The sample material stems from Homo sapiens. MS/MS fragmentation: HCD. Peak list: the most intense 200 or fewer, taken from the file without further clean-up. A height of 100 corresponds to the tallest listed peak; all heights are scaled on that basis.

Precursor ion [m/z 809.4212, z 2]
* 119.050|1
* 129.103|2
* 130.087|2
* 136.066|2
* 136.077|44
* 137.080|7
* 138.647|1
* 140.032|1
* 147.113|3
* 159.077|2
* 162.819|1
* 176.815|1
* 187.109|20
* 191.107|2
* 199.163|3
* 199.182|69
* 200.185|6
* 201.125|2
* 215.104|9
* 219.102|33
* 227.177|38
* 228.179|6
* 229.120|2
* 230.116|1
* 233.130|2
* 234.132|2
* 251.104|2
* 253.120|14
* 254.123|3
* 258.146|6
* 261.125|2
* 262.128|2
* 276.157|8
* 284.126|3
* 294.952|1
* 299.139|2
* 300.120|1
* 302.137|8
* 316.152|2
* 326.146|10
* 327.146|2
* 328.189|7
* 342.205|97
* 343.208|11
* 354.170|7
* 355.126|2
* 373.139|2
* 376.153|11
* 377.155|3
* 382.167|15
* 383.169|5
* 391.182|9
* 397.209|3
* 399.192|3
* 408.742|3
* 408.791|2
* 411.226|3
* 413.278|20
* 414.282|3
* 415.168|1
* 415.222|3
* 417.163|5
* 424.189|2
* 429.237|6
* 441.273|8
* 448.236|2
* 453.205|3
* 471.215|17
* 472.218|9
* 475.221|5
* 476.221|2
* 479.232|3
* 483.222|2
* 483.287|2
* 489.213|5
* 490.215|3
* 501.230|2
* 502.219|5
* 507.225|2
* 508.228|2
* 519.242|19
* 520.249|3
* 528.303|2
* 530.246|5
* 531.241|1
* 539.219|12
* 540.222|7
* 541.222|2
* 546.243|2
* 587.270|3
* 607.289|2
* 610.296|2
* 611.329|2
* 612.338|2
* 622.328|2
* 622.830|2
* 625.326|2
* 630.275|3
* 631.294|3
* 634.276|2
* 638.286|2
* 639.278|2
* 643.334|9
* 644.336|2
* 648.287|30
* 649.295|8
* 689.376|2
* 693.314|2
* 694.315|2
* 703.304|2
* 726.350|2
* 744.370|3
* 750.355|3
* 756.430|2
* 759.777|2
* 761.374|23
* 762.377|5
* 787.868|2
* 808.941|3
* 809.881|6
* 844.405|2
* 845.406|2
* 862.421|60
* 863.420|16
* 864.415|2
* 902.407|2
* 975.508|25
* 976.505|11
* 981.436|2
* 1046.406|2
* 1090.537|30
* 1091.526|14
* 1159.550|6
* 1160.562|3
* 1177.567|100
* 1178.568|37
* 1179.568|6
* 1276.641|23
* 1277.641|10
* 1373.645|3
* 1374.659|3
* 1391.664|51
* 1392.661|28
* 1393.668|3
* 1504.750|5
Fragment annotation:
- y1 +K, 147.113
- y2 +E, 276.157
- y3 +D, 391.182
- y4 +Q, 519.242
- y5 +E, 648.287
- y6 +L, 761.374
- y7 +T, 862.421
- y8 +I, 975.508
- y9 +D, 1090.537
- y10 +S, 1177.567
- y11 +V, 1276.641
- y12 +D, 1391.664
- y13 +L, 1504.750
- b2 +LL, 227.177
- b3 +D, 342.205
- b4 +V, 441.273
- b5 +S, 528.303
- b6 +D, 643.334
- y1-H2O, 129.103
- y1-NH3, 130.087
- y2-H2O, 258.146
- y4-H2O, 501.230
- y4-NH3, 502.219
- y5-H2O, 630.275
- y7-H2O, 844.405
- y10-H2O, 1159.550
- y12-H2O, 1373.645
- y13-NH3++, 744.370
- b6-H2O, 625.326
- a2, 199.182
- a4, 413.278
- int. VS, 187.109
- int. LD-CO, 201.125
- int. DV, 215.104
- int. LD, 229.120
- int. DVS-H2O, 284.126
- int. DVS, 302.137
- int. SDI, 316.152
- int. LDV, 328.189
- int. EQD-H2O, 355.126
- int. EQD, 373.139
- int. LDVS, 415.222
- int. DVSD, 417.163
- a2 isotope, 200.185
- b2 isotope, 228.179
- b3 isotope, 343.208
- a4 isotope, 414.282
- y4 isotope, 520.249
- b6 isotope, 644.336
- y5 isotope, 649.295
- y6 isotope, 762.377
- y7-H2O isotope, 845.406
- y7 isotope, 863.420
- y8 isotope, 976.505
- y10-H2O isotope, 1160.562
- y10 isotope, 1178.568
- y10 2nd isotope, 1179.568
- y11 isotope, 1277.641
- y12-H2O isotope, 1374.659
- y12 isotope, 1392.661
- y12 2nd isotope, 1393.668
Putative peptide: LLDVSDITLEQDEK (confidence 99%)
PTMs: none
Elemental formula: C69H116N16O28
Monoisotopic mass: 1616.8145 Da
Precursor error: +8.2 ppm
Backbone bonds with an ion: 13 of 13
From protein: Uncharacterized protein C16orf46 (C16orf46, Q6P387)
Location: 44-57
Observed mass: 1616.828 Da
Stretches of unproven order: none